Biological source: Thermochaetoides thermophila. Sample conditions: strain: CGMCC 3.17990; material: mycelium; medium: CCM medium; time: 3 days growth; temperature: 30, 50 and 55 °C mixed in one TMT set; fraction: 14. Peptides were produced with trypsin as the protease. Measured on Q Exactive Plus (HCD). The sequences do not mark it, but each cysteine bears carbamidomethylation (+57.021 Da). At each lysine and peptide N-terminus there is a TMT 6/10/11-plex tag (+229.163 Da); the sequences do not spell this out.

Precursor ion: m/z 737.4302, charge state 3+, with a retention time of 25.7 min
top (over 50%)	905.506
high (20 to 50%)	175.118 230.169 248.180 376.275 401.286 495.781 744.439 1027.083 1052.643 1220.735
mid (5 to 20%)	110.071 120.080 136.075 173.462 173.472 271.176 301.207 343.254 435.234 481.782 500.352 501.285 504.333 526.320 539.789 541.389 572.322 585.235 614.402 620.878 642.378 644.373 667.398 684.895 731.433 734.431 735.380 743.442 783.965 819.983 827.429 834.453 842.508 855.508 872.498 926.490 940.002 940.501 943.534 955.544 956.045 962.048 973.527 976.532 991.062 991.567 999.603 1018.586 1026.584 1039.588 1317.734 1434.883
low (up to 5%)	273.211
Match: AAEAYVRPAPIVVAGDIIR (high)
Modifications: only the fixed ones
Monoisotopic mass: 2209.2786 Da
Error: -4.4 ppm
Matched intensity: 59%
Cleavages seen: 13 of 18
Protein match: Hydrolase-like protein (CTHT_0016580, G0S2A8)
Protein's organism: Chaetomium thermophilum
Observed mass: 2209.269 Da
Stretches of unproven order: A2-E3, P8-A9, P10-I11, A14-D16
Ions assigned:
- imm(Y), 136.075
- y1, 175.118
- whole tag, 230.169
- y2-NH3, 271.176
- a1, 273.211
- b1, 301.207
- y3, 401.286
- b7²⁺, 495.781
- b3, 501.285
- b4, 572.322
- y6, 644.373
- b11²⁺, 684.895
- precursor-H2O³⁺, 731.433
- b12²⁺, 734.431
- b5, 735.380
- y7, 743.442
- b13²⁺, 783.965
- y15²⁺, 819.983
- b6, 834.453
- y8, 842.508
- y16²⁺, 855.508
- b16²⁺, 905.506
- y18²⁺, 955.544
- y18²⁺+i, 956.045
- b17²⁺, 962.048
- b7-NH3, 973.527
- b18²⁺, 1018.586
- y10, 1052.643
- y12, 1220.735